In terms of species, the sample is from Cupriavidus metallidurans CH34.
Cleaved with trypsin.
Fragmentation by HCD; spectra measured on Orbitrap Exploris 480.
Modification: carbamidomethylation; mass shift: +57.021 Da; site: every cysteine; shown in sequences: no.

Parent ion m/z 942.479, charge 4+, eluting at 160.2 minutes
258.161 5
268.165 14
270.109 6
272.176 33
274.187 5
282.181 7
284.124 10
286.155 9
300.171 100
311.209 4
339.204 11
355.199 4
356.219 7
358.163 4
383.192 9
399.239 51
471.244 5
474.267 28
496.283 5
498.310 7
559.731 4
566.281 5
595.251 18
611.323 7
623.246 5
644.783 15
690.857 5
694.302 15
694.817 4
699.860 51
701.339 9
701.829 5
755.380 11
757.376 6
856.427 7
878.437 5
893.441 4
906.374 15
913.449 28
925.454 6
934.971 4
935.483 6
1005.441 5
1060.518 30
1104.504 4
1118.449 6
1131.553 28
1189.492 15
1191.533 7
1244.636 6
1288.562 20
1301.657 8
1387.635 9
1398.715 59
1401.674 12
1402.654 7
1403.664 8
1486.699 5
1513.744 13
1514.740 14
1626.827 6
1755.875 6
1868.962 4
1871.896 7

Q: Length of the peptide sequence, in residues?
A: Residues: 35.

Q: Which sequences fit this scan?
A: IWVVPSWHDAPDPDAVILELDPGLAFGTGSHPTTR (almost certain)

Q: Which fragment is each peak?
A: y4 at 474.267; y5 at 611.323; y7 at 755.380; y8 at 856.427; y9 at 913.449; y10 at 1060.518; y11 at 1131.553; y11++ at 566.281; y12 at 1244.636; y13 at 1301.657; y14 at 1398.715; y14++ at 699.860; y15 at 1513.744; y15++ at 757.376; y16 at 1626.827; y17 at 1755.875; y17++ at 878.437; y18 at 1868.962; y18++ at 934.971; b2 at 300.171; b3 at 399.239; b4 at 498.310; b12 at 1403.664; b16++ at 893.441; y14-H2O++ at 690.857; a2 at 272.176; int WV-CO at 258.161; int PGL at 268.165; int DPG at 270.109; int DAP at 284.124; int WV at 286.155; int PGLA at 339.204; int ILE at 356.219; int ELD at 358.163; int PDAV at 383.192; int LELD at 471.244; y15 M+1 at 1514.740

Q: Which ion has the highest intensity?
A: The peak at m/z 300.171 comes from b2, that is, the first 2 residues (IW), charge 1+.